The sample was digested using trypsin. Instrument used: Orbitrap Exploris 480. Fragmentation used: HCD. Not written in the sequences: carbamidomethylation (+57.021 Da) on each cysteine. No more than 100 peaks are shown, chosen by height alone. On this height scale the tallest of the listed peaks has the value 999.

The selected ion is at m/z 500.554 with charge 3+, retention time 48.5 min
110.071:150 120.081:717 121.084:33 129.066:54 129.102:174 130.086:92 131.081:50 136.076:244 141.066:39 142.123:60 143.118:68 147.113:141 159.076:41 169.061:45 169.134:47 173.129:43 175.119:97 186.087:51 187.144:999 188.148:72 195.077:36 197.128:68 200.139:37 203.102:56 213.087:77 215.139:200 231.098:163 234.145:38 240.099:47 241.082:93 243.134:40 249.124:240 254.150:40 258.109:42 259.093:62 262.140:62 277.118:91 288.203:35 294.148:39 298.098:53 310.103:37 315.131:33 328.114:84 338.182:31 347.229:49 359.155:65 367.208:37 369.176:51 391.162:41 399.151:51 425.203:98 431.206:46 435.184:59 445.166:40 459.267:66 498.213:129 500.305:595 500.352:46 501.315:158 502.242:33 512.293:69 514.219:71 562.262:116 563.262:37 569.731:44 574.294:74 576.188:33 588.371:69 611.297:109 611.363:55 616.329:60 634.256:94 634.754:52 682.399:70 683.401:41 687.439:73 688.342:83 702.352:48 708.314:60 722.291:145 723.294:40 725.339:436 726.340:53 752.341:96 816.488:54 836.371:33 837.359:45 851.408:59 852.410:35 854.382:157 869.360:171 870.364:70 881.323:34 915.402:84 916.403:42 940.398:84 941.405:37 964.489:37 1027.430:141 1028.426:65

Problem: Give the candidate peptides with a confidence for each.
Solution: TLEESAFCHYDK (confident)

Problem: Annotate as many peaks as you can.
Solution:
immonium H: 110.071
immonium F: 120.081
immonium F+i: 121.084
y1-H2O: 129.102
y1-NH3: 130.086
internal-SA-CO: 131.081
immonium Y: 136.076
internal-SA-H2O: 141.066
y1: 147.113
internal-SA: 159.076
a2: 187.144
a2+i: 188.148
b2-H2O: 197.128
b2: 215.139
internal-EE-CO: 231.098
internal-EE-H2O: 241.082
internal-LE: 243.134
internal-EE: 259.093
y2: 262.140
internal-CH: 298.098
y3: 425.203
y6^2: 435.184
internal-FCH: 445.166
y8^2: 514.219
y4: 562.262
y4+i: 563.262
y9-H2O^2: 569.731
internal-CHYD: 576.188
y10-H2O^2: 634.256
y10-H2O^2+i: 634.754
y5: 722.291
y5+i: 723.294
y6: 869.360
y6+i: 870.364
y7: 940.398
y7+i: 941.405
y8: 1027.430
y8+i: 1028.426

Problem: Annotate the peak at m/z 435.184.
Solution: m/z 435.184 is labelled y6^2, which refers to the last 6 residues (FCHYDK), charge 2+.

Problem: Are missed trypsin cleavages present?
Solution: No missed sites.